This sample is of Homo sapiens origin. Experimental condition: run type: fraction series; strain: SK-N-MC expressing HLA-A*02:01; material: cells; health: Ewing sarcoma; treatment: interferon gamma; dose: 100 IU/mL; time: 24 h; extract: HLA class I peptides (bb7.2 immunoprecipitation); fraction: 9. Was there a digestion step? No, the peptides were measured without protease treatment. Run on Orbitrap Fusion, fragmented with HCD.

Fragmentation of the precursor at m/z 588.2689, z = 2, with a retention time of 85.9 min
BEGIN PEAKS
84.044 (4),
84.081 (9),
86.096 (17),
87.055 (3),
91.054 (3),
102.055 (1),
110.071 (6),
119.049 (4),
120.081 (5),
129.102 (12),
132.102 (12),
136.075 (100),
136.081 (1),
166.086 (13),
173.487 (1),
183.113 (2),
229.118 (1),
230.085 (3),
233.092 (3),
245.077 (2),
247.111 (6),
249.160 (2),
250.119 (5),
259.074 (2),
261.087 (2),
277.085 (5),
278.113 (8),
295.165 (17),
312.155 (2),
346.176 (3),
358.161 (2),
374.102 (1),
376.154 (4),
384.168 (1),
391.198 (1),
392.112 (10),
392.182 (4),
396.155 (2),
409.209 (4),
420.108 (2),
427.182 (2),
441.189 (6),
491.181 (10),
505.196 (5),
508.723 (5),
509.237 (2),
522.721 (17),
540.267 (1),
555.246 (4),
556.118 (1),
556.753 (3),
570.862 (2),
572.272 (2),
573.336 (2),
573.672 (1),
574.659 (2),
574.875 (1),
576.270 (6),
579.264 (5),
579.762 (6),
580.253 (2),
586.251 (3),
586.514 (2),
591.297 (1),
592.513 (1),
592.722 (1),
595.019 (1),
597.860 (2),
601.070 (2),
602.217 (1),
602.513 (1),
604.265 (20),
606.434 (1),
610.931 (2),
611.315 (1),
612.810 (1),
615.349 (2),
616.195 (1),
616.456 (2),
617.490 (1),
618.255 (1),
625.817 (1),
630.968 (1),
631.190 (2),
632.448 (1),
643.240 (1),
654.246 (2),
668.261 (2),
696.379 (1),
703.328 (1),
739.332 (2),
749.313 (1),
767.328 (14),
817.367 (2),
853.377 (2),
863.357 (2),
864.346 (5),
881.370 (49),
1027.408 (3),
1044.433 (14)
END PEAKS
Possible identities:
1. VM(+15.99)EDLYNYI (prob. 0.99)
Mods: oxidation on M2 | Explained intensity: 70% | Backbone bonds with an ion: 7 of 8 | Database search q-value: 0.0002 | Observed mass: 1174.523 Da
Fragment assignments: 84.04 (imm(E-H2O)); 86.10 (imm(L/I)); 87.06 (imm(N)); 102.06 (imm(E)); 132.10 (y1); 136.08 (imm(Y)); 183.11 (b2-CH4SO); 229.12 (internal DL); 245.08 (internal ED); 247.11 (b2); 250.12 (internal YN-CO); 259.07 (internal M(+15.99)E-H2O); 277.09 (internal M(+15.99)E); 278.11 (internal YN); 295.17 (y2); 312.16 (b3-CH4SO); 358.16 (internal EDL); 374.10 (internal M(+15.99)ED-H2O); 376.15 (b3); 391.20 (y3-H2O); 392.11 (internal M(+15.99)ED); 392.18 (y3-NH3); 409.21 (y3); 427.18 (b4-CH4SO); 491.18 (b4); 505.20 (internal M(+15.99)EDL); 540.27 (b5-CH4SO); 555.25 (y4-NH3); 572.27 (y4); 576.27 (a5); 579.26 (prec-H2O²⁺); 579.76 (prec-H2O²⁺ iso1); 586.25 (b5-H2O); 604.27 (b5); 703.33 (b6-CH4SO); 739.33 (a6); 749.31 (b6-H2O); 767.33 (b6); 853.38 (a7); 863.36 (b7-H2O); 864.35 (b7-NH3); 881.37 (b7); 1027.41 (b8-NH3); 1044.43 (b8)